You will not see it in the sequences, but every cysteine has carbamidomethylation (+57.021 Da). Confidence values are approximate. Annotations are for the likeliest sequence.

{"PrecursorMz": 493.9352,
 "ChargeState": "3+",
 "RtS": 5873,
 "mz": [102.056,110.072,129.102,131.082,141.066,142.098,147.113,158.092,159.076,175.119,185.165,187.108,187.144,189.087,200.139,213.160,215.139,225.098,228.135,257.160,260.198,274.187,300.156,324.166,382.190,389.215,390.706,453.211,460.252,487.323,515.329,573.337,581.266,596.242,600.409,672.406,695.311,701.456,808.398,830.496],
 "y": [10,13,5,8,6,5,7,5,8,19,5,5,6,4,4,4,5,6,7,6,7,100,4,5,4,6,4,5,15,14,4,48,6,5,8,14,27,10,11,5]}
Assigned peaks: 175.119 -> y1, 274.187 -> y2, 389.215 -> y3, 460.252 -> y4, 573.337 -> y5, 672.406 -> y6, 187.108 -> b2, 324.166 -> b3, 453.211 -> b4, 581.266 -> b5, 695.311 -> b6, 808.398 -> b7, 158.092 -> y1-NH3, 257.160 -> y2-NH3, 185.165 -> internal LV-CO, 200.139 -> internal NL-CO, 213.160 -> internal LV, 225.098 -> internal SH, 228.135 -> internal NL, 300.156 -> internal LAD, 102.056 -> Imm-E, 110.072 -> Imm-H
Interpretation: VSHEQNLVLADVR
Chance of being right: 0.99
Alternatives: -
Modified residues: none | Elemental formula: C63H106N20O21 | Theoretical neutral mass: 1478.7841 Da | Intensity explained: 74% | Bonds covered: 11 of 12 | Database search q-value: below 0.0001 | Protein match: Nitrite/sulfite reductase, 4Fe-4S iron-sulfur cluster-binding domain protein (L490_0144, A0ABR4RL92) | Position in protein: 373-385 | Precursor neutral mass: 1478.784 Da
Likely co-fragmented peptide: ASETIGAVLK, charge 2, m/z 494.79; its peaks: 147.113 -> y1, 159.076 -> b2, 260.198 -> y2, 487.323 -> y5, 600.409 -> y6, 701.456 -> y7, 830.496 -> y8

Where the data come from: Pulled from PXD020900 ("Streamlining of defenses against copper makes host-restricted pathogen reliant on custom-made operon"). The origin of the sample is Bordetella bronchiseptica. The sample: material: cells; medium: Stainer-Scholte medium. Protein cleavage by trypsin. Mass spectrometer used: Q Exactive.